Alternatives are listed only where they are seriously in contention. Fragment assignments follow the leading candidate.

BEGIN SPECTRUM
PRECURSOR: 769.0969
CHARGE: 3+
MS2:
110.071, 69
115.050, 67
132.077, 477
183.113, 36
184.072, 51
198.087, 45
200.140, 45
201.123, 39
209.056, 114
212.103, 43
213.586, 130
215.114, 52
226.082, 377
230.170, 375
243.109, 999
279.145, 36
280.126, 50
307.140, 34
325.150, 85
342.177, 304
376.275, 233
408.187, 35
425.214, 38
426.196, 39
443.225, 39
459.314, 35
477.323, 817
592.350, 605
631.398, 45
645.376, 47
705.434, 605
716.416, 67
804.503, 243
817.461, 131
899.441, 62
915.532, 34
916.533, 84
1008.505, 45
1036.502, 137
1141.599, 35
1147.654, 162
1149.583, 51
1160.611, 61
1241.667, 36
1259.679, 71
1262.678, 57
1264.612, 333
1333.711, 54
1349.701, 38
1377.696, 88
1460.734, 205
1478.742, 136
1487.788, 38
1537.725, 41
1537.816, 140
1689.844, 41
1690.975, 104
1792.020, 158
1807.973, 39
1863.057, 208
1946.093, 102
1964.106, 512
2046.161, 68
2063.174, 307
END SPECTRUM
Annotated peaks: 376.28 y1 +K[+229.1629], 477.32 y2 +T, 592.35 y3 +D, 705.43 y4 +I, 804.50 y5 +V, 1147.65 y9, 1262.68 y10 +D, 1333.71 y11 +A, 1690.98 y12 +K[+229.1629], 1792.02 y13 +T, 1863.06 y14 +A, 1964.11 y15 +T, 2063.17 y16 +V, 243.11 b2 +NQ, 342.18 b3 +V, 443.23 b4 +T, 459.31 y2-18, 915.53 y6-17, 1946.09 y15-18, 2046.16 y16-17, 226.08 b2-17, 325.15 b3-17, 425.21 b4-18, 426.20 b4-17, 1141.60 b9-17, 215.11 a2, 115.05 internal-GG, 183.11 internal-VT-18, 201.12 internal-VT, 631.40 internal-TATK[+229.1629], 645.38 internal-TK[+229.1629]AD, 230.17 tag ion
Potential peptides:
1. NQVTATK[+229.1629]ADGGTQVIDTK[+229.1629] (prob. 0.99)
Backbone bonds with an ion: 13 of 17
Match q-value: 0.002
Source protein: Dihydrolipoyl dehydrogenase, mitochondrial (DLD, P09622)
Measured neutral mass: 2304.269 Da
Stretches of unproven order: N1-Q2, G10-Q13

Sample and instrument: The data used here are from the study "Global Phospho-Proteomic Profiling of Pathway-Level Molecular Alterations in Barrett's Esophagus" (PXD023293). The biological material was derived from Homo sapiens. Experimental condition: material: esophageal biopsy; multiplexed: Barrett's esophagus, paired adjacent normal and non-Barrett's control biopsies. Proteins were cut into peptides with trypsin. Tandem mass spectra were obtained on Q Exactive HF-X. The software merged each recognised isotope cluster into one peak at charge 1.